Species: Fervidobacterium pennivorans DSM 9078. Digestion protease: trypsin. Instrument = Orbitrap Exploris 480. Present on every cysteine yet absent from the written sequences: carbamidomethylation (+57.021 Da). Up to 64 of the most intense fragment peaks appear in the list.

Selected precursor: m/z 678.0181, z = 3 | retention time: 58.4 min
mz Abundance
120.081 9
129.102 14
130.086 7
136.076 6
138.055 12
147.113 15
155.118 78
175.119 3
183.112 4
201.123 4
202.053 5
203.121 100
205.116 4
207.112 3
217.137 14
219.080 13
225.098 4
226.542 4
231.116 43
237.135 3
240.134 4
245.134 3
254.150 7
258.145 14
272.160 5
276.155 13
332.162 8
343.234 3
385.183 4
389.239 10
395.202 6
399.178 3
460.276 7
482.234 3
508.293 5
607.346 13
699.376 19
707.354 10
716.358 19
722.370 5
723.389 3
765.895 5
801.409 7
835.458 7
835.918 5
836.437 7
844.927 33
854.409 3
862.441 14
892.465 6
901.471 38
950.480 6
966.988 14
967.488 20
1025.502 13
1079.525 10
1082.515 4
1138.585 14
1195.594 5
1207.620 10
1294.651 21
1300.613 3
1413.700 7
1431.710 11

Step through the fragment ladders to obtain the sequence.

The precursor sits at m/z 678.0181 with charge 3+, so the neutral mass is 2031.032 Da.

Reading the y ions from the C-terminus, with water plus a proton (19.018) as the start:
y1 147.113: +128.095 = K
y2 276.155: +129.042 = E
y3 389.239: +113.084 = L/I
y4 460.276: +71.037 = A
y5 607.346: +147.070 = F
y6 722.370: +115.024 = D
y7 835.458: +113.088 = L/I
y8 950.480: +115.022 = D
y9 1079.525: +129.045 = E
y10 1207.620: +128.095 = K
y11 1294.651: +87.031 = S
y12 1431.710: +137.059 = H
The whole peptide (MH+) lies 600.33 above the last y ion, matching a stretch of undetermined residues

So far the sequence reads {600.33}HSKEDLDFALEK, with masses in place of the unread parts. I and L are not distinguished.

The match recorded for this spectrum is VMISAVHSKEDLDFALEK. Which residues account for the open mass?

600.33: VMISAV, 600.331 by calculation
Peptide mass: 2031.035 Da (calculated).

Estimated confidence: 0.99
Annotation: a2 203.121, b2 231.116, y16(2+) 901.471, y15(2+) 844.927, y11 1294.651, y17(2+) isotope 967.488, y12(2+) 716.358, y1 147.113, y2-18 258.145, y17(2+) 966.988, y1-18 129.102, y5 607.346, y2 276.155, y12 1431.710, y9 1079.525, y10 1207.620, y3 389.239, y12-18(2+) 707.354, immonium F 120.081, int ISA-18 254.150, y14(2+) 801.409, y7 835.458, y12-18 1413.700, y4 460.276, y1-17 130.086, y8 950.480, y16-18(2+) 892.465, int SAVH 395.202, y13(2+) 765.895, int ISA 272.160, y6 722.370, y15-18(2+) 835.918, int HS 225.098, int IS 201.123, int IS-18 183.112, int VH 237.135, int HSKE 482.234
Likely also present: AM[+15.9949]LYYPQELGR [z=2] - y1 175.119, b2 219.080, b3 332.162, y6 699.376, y7 862.441, y8 1025.502, y9 1138.585